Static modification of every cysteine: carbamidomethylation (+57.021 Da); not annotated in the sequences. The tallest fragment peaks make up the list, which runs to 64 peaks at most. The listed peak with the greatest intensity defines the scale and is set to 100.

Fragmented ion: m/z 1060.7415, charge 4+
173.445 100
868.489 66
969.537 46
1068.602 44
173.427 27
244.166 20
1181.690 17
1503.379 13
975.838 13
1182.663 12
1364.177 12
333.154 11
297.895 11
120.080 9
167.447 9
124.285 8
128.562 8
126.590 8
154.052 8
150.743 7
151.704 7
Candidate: NAFSLADQESCEQASEVSETQTTDSDDIIVTPQAQTVPK, 0.60 or another sequence or form, 0.40
Matched peaks: y_8 at 868.489; y_9 at 969.537; y_10 at 1068.602; y_2 at 244.166; y_11 at 1181.690; b_3 at 333.154; imm. F at 120.080

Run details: Material from Mus musculus was analysed. The sample: material: testis lysate; treatment: SLX/SLXL1 antibody immunoprecipitation. Proteins were subjected to digestion with trypsin. Ion dissociation was performed by HCD.